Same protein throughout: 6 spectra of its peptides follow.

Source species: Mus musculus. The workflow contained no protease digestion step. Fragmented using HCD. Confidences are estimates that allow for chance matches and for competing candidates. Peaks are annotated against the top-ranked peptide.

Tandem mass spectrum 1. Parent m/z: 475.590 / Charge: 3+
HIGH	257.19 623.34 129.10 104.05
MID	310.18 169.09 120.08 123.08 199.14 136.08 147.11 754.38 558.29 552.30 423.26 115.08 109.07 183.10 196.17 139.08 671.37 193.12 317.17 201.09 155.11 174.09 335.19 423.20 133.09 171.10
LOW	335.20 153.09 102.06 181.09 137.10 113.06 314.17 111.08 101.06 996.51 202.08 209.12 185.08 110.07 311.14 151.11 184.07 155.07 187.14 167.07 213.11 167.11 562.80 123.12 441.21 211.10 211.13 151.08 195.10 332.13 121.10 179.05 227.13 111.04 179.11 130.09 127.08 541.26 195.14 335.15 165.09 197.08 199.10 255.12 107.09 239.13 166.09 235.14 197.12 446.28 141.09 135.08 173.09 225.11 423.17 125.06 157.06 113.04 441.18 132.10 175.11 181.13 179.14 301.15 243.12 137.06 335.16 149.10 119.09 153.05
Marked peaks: 102.06 is E immonium, 104.05 is M immonium, 129.10 is y1-H2O, 130.09 is y1-NH3, 136.08 is Y immonium, 147.11 is y1, 174.09 is a2, 184.07 is b2-H2O, 202.08 is b2, 301.15 is b3, 310.18 is y2, 314.17 is int. AEI, 332.13 is int. MAE, 423.26 is y3, 541.26 is b5-NH3, 552.30 is y4, 558.29 is b5, 562.80 is y9++, 623.34 is y5, 671.37 is b6, 754.38 is y6, 996.51 is y8
ID: NSVKEIMAEIYK
Assignment confidence: high
Alternative assignments: none

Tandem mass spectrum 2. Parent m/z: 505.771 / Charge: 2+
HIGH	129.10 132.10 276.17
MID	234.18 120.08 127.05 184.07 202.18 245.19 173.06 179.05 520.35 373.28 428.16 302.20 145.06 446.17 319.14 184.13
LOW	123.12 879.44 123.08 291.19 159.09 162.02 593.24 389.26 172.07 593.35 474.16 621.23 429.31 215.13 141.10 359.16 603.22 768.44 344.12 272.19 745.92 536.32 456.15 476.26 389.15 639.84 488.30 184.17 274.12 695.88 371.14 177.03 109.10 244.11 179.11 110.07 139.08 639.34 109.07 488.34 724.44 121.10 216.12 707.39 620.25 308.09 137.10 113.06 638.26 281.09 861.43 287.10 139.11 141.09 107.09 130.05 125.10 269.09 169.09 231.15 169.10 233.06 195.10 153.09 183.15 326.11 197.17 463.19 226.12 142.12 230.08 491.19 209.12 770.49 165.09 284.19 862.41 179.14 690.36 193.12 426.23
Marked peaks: 120.08 is F immonium, 132.10 is y1, 145.06 is a2, 173.06 is b2, 245.19 is y2, 269.09 is b3-H2O, 287.10 is b3, 319.14 is int. NGF, 326.11 is b4-H2O, 344.12 is b4, 373.28 is y3, 389.26 is int. FKI, 463.19 is a5, 474.16 is b5-NH3, 491.19 is b5, 520.35 is y4, 536.32 is int. FFKI, 620.25 is b6-H2O, 621.23 is b6-NH3, 638.26 is b6, 724.44 is y6, 861.43 is b8-H2O, 862.41 is b8-NH3, 879.44 is b8
ID: GDNGFFKIL
Assignment confidence: high
Alternative assignments: none

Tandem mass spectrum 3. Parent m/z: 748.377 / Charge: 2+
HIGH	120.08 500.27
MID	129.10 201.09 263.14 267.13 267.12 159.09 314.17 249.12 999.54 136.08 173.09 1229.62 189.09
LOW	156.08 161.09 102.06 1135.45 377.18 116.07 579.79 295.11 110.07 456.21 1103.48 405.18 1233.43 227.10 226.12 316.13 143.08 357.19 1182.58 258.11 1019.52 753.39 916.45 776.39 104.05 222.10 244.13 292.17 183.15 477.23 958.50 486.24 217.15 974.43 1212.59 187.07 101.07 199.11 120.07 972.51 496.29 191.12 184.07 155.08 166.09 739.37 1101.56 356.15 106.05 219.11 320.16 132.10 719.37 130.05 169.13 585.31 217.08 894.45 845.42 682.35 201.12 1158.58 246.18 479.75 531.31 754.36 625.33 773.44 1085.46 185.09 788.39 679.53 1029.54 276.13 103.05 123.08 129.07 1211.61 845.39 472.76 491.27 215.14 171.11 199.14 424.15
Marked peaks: 102.06 is y1-H2O, 120.07 is y1, 120.08 is F immonium, 136.08 is Y immonium, 173.09 is a2, 201.09 is b2, 249.12 is y2-H2O, 258.11 is int. EGA, 267.13 is y2, 276.13 is int. GAF, 314.17 is b3, 320.16 is y3-H2O, 377.18 is y4-H2O, 405.18 is int. EGAF, 477.23 is b4, 579.79 is b11++, 719.37 is b6, 739.37 is prec-H2O++, 776.39 is b7, 972.51 is b9, 1019.52 is y10, 1101.56 is b10, 1158.58 is b11, 1182.58 is y11, 1211.61 is b12-H2O, 1212.59 is b12-NH3, 1229.62 is b12
ID: AEIYKNGPVEGAFT
Assignment confidence: high
Alternative assignments: none

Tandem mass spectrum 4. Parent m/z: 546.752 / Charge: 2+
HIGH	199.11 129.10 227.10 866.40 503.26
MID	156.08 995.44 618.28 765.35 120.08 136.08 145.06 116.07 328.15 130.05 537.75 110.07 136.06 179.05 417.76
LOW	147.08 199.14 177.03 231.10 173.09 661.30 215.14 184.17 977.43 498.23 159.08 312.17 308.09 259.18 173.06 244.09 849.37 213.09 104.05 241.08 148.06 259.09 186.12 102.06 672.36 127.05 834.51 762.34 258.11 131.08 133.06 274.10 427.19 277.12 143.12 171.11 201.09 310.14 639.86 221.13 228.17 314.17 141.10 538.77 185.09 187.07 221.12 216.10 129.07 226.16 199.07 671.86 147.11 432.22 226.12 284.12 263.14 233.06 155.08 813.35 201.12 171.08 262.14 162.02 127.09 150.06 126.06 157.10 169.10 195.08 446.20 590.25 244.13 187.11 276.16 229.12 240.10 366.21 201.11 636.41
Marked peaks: 102.06 is E immonium, 120.08 is F immonium, 129.07 is y1-H2O, 130.05 is y1-NH3, 147.08 is y1, 159.08 is int. DA-CO, 187.07 is int. DA, 199.11 is a2, 213.09 is int. ET-H2O, 227.10 is b2, 231.10 is int. ET, 258.11 is y2-H2O, 259.09 is y2-NH3, 310.14 is b3-H2O, 328.15 is b3, 432.22 is y3, 503.26 is y4, 537.75 is prec-H2O++, 590.25 is b5, 618.28 is y5, 765.35 is y6, 849.37 is y7-NH3, 866.40 is y7, 977.43 is y8-H2O, 995.44 is y8
ID: PETFDAREQ
Assignment confidence: high
Alternative assignments: none

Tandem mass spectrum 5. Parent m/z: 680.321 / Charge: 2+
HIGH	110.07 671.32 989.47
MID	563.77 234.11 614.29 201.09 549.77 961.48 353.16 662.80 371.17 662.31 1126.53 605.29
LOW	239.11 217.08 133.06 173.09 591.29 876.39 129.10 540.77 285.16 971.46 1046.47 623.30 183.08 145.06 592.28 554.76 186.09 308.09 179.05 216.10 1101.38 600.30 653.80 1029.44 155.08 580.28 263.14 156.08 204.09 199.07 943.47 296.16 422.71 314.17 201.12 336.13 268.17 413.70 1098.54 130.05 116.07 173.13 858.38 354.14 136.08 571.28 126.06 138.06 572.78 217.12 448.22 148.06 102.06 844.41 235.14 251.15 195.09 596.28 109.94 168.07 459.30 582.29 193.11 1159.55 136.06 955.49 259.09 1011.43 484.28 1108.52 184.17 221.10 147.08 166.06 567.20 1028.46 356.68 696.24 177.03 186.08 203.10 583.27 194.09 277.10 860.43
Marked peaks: 102.06 is a1, 110.07 is H immonium, 133.06 is y1, 173.09 is a2, 173.13 is int. IS-CO, 183.08 is b2-H2O, 201.09 is b2, 201.12 is int. IS, 216.10 is y2-H2O, 217.08 is y2-NH3, 221.10 is int. HT-H2O, 234.11 is y2, 239.11 is int. HT, 251.15 is int. IH, 296.16 is b3-H2O, 314.17 is b3, 353.16 is y3-H2O, 354.14 is y3-NH3, 371.17 is y3, 413.70 is y7-H2O++, 422.71 is y7++, 554.76 is b10-H2O++, 563.77 is b10++, 571.28 is y10-H2O++, 580.28 is y10++, 605.29 is b11-H2O++, 614.29 is b11++, 671.32 is prec-H2O++, 844.41 is y7, 858.38 is b8-H2O, 876.39 is b8, 961.48 is a9, 971.46 is b9-H2O, 989.47 is b9, 1028.46 is y9-H2O, 1029.44 is y9-NH3, 1046.47 is y9, 1098.54 is a10, 1108.52 is b10-H2O, 1126.53 is b10, 1159.55 is y10
ID: EAISDRTCIHTN
Assignment confidence: high
Alternative assignments: none

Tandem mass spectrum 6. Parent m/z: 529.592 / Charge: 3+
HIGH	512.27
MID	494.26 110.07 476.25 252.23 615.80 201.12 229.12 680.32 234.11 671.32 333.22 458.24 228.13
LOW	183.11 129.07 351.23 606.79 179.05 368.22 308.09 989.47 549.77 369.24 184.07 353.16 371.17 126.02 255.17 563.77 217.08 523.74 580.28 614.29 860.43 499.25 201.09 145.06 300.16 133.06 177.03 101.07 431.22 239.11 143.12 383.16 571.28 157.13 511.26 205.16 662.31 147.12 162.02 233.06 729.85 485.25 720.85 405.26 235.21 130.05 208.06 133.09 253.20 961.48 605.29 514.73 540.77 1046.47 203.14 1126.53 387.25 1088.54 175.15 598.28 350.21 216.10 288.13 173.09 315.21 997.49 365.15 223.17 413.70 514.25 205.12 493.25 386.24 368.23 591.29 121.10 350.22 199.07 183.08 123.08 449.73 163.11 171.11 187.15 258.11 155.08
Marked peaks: 101.07 is a2, 110.07 is H immonium, 129.07 is b2, 133.06 is y1, 216.10 is y2-H2O, 217.08 is y2-NH3, 228.13 is b3, 234.11 is y2, 300.16 is int. AVE, 353.16 is y3-H2O, 371.17 is y3, 413.70 is y7-H2O++, 514.73 is y9-H2O++, 523.74 is y9++, 571.28 is y10-H2O++, 580.28 is y10++, 606.79 is y11-H2O++, 615.80 is y11++, 671.32 is y12-H2O++, 680.32 is y12++, 720.85 is y13-H2O++, 729.85 is y13++, 1046.47 is y9
ID: GAVEAISDRTCIHTN
Assignment confidence: high
Alternative assignments: none

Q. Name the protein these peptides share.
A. Cathepsin B (Ctsb, P10605).

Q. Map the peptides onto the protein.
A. PETFDAREQ (81-89), GAVEAISDRTCIHTN (112-126), EAISDRTCIHTN (115-126), NSVKEIMAEIYK (234-245), AEIYKNGPVEGAFT (241-254), GDNGFFKIL (305-313).

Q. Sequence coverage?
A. 16%, that is 54 of 339 residues.